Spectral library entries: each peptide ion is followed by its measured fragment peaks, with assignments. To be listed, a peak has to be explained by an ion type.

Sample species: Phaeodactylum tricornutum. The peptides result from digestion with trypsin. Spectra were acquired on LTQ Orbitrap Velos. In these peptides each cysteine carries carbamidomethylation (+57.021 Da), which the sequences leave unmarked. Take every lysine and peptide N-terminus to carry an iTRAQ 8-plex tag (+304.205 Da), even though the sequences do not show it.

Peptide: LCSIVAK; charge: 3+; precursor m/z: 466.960
#1 133.0430 / 5 <imm C(cam)>
#2 171.1130 / 5 <internal-VA>
#3 261.6800 / 9 <y2++>
#4 305.2100 / 8 <cleaved tag>
#5 311.2140 / 13 <y3++>
#6 418.2940 / 16 <b1>
#7 451.3160 / 67 <y1>
#8 522.3530 / 100 <y2>
#9 578.3250 / 12 <b2>
#10 621.4210 / 74 <y3>
#11 647.3450 / 27 <b3-H2O>
#12 665.3570 / 53 <b3>
#13 760.4320 / 8 <b4-H2O>
#14 778.4400 / 63 <b4>
#15 821.5330 / 4 <y5>
#16 877.5090 / 10 <b5>
ID confidence: 0.99

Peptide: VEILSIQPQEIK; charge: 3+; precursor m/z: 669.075
#1 101.0710 / 16 <imm Q>
#2 226.1190 / 36 <internal-QP>
#3 355.1610 / 21 <internal-PQE>
#4 404.2760 / 24 <b1>
#5 451.3140 / 84 <y1>
#6 459.7800 / 53 <y5++>
#7 514.8040 / 17 <y6-H2O++>
#8 533.3200 / 50 <b2>
#9 564.4020 / 35 <y2>
#10 646.4060 / 56 <b3>
#11 693.4430 / 36 <y3>
#12 759.4890 / 43 <b4>
#13 828.5100 / 68 <b5-H2O>
#14 846.5210 / 55 <b5>
#15 918.5520 / 100 <y5>
#16 941.5930 / 27 <b6-H2O>
#17 959.6090 / 15 <b6>
#18 1087.6639 / 41 <b7>
ID confidence: 0.99